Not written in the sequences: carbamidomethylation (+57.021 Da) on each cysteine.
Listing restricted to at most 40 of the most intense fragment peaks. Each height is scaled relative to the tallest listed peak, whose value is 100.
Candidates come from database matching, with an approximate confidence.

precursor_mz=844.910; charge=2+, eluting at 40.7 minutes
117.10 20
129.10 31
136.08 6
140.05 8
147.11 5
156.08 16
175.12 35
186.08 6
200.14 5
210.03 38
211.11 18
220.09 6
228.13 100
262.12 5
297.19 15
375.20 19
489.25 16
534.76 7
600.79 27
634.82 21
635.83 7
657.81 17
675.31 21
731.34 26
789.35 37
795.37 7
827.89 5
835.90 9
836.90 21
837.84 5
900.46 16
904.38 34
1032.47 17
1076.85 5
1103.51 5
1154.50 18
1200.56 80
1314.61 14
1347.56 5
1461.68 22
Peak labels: y1 = 175.12 | y6 = 675.31 | y7 = 789.35 | y8 = 904.38 | y9 = 1032.47 | y10 = 1103.51 | y11 = 1200.56 | y11(2+) = 600.79 | y12 = 1314.61 | y12(2+) = 657.81 | y13 = 1461.68 | y13(2+) = 731.34 | y14(2+) = 795.37 | b2 = 228.13 | b3 = 375.20 | b4 = 489.25 | b8 = 900.46 | b2-NH3 = 211.11 | a2 = 200.14 | p-H2O(2+) = 835.90 | int. FN = 262.12 | int. PAK = 297.19
Match: VQFNPAKDNPNSSDR
How sure: 99%
Next best: n/a
PTMs: none; Chemical formula: C70H109N23O26; Intensity explained: 70%; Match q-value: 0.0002; From protein: K Homology domain-containing protein (NEMVEDRAFT_v1g244532, A7SDL7); Protein positions: 377-391; Taxon: Nematostella vectensis; Measured neutral mass: 1687.805 Da

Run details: Biological source: Nematostella vectensis. Recorded for this sample: material: whole polyps (3 females pooled); strain: North Carolina population; treatment: control (20 °C, normal conditions). Protein cleavage by trypsin. The instrument was Q Exactive, and the fragmentation method was HCD.